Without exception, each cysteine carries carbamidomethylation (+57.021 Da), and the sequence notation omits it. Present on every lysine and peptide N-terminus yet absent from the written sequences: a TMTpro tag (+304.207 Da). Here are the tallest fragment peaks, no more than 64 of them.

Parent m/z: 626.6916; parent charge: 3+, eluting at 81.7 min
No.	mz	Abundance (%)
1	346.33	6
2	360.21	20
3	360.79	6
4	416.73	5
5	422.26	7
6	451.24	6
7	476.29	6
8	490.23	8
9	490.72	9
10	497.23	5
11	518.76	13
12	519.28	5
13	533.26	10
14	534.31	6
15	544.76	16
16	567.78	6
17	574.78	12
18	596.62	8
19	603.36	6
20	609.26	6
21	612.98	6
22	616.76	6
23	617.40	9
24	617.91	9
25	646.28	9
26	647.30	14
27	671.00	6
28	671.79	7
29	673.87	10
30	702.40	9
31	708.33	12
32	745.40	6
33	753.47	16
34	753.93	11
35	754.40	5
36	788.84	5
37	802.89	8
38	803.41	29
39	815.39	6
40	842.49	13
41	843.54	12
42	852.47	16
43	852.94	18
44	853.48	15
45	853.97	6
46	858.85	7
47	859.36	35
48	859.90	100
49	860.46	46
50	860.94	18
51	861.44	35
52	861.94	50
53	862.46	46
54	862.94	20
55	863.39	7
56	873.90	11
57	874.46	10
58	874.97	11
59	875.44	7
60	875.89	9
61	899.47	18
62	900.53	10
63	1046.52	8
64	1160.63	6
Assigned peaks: y4 (533.26); y5 (646.28); y6 (745.40); y7 (842.49); y8 (899.47); y9 (1046.52); b3++ (360.21); b4++ (416.73); b5++ (490.23); b6++ (518.76); b8++ (616.76); b9++ (673.87); b10++ (753.47); b11++ (803.41); b12++ (852.94); b3-NH3 (702.40); b4-NH3 (815.39); y8 iso1 (900.53)
Best candidate: REEIFGPVLCVVR
Assignment confidence: very high, 99%
Molecular formula: C78[13C]7H141N21[15N]2O22S | Theoretical neutral mass: 1877.0518 Da | Precursor mass error: +0.6 ppm | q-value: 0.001 | Source protein: methylmalonate-semialdehyde dehydrogenase (CoA acylating) (KY5_7614, A0A291QM61) | Residues: 382-394 | Termini: one end was not made by the enzyme | Order not fixed by the main ion series: R1-E3

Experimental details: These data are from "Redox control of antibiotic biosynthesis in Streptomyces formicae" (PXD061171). The origin of the sample is Streptomyces formicae. Experimental condition: material: whole-cell biomass; medium: SFM agar; time: 5 days growth. Proteins were proteolysed with trypsin. For these measurements the instrument was Orbitrap Eclipse and fragmentation was done by CID. The fragment scans are low resolution (about ±0.5 m/z).